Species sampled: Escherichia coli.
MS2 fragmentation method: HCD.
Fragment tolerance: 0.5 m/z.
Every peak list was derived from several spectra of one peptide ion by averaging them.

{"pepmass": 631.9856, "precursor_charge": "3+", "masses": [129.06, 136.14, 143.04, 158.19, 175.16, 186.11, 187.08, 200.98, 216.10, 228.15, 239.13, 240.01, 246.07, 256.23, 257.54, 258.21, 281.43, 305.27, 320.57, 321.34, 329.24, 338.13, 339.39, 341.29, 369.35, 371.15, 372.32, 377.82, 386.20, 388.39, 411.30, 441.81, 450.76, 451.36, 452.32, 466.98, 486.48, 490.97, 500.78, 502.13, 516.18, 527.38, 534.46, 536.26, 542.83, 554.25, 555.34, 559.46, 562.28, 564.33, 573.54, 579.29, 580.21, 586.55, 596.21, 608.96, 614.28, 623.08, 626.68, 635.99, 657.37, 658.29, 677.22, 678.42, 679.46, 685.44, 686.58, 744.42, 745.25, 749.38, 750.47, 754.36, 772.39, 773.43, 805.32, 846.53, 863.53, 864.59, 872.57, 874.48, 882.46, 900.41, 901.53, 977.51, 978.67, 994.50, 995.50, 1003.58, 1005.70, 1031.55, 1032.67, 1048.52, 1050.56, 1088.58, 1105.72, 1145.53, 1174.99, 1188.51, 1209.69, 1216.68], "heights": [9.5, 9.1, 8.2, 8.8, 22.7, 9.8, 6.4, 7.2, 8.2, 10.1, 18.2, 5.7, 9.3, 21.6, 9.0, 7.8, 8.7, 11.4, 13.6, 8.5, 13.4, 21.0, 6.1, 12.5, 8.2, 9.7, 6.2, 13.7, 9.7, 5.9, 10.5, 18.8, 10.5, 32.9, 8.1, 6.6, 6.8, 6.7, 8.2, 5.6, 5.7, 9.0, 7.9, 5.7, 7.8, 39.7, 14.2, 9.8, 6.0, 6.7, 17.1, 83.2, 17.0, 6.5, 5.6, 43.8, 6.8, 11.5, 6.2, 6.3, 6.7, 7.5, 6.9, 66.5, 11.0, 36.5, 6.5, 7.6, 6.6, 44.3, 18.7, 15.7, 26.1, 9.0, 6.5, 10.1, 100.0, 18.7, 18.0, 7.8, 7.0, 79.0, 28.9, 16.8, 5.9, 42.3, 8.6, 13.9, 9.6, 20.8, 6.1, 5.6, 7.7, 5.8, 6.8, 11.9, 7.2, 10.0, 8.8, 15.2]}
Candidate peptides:
1. VRPNSMSQMNAVQLYR (almost certain)
Chemical formula: C79H132N26O24S2
Order not shown by the fragments: V1-R2, P3-S5
Matched peaks: 175.16 y1 +R; 338.13 y2 +Y; 451.36 y3 +L; 579.29 y4 +Q; 678.42 y5 +V; 749.38 y6 +A; 863.53 y7 +N; 994.50 y8 +M; 1209.69 y10 +SQ; 256.23 b2 +VR; 554.25 b5 +PNS; 685.44 b6 +M; 772.39 b7 +S; 900.41 b8 +Q; 450.76 b8(2+); 1031.55 b9 +M; 516.18 b9(2+); 1145.53 b10 +N; 573.54 b10(2+); 1216.68 b11 +A; 608.96 b11(2+); 658.29 b12(2+) +V; 158.19 y1-NH3; 846.53 y7-NH3; 239.13 b2-NH3; 536.26 b5-H2O; 754.36 b7-H2O; 882.46 b8-H2O; 441.81 b8-H2O(2+); 228.15 a2; 744.42 a7; 136.14 Y immonium; 452.32 y3+i; 555.34 b5+i; 580.21 y4+i; 679.46 y5+i; 686.58 b6+i; 750.47 y6+i; 773.43 b7+i; 864.59 y7+i; 901.53 b8+i; 995.50 y8+i; 1032.67 b9+i